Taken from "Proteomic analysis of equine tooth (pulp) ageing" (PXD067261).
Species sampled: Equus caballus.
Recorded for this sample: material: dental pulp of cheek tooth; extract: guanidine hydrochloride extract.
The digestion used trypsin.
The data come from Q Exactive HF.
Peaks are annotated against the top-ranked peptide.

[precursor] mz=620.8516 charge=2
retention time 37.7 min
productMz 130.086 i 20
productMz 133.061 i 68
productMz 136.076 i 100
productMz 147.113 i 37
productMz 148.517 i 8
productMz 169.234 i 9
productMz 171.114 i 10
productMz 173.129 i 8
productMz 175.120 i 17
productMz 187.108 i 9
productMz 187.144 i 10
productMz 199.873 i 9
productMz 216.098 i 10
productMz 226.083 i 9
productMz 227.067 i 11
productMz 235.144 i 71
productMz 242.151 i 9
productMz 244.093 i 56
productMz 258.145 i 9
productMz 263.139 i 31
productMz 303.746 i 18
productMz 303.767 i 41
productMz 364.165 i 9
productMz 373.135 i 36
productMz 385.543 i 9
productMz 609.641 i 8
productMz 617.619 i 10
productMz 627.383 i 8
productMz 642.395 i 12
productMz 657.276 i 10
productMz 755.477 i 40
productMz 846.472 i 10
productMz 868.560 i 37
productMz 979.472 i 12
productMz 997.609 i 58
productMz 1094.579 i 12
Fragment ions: [(130.086, "y1-NH3"), (147.113, "y1"), (216.098, "a2"), (226.083, "b2-H2O"), (227.067, "b2-NH3"), (244.093, "b2"), (258.145, "y2-H2O"), (373.135, "b3"), (642.395, "y5"), (755.477, "y6"), (868.560, "y7"), (997.609, "y8"), (1094.579, "b9")]
First choice: DQEILRPLEK
ID confidence: high, 99%
Formula: C54H93N15O18
Monoisotopic mass: 1239.6823 Da
Precursor mass error: +5.1 ppm
Bond coverage: 5 of 9
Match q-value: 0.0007
Organism: Equus caballus
Measured neutral mass: 1239.689 Da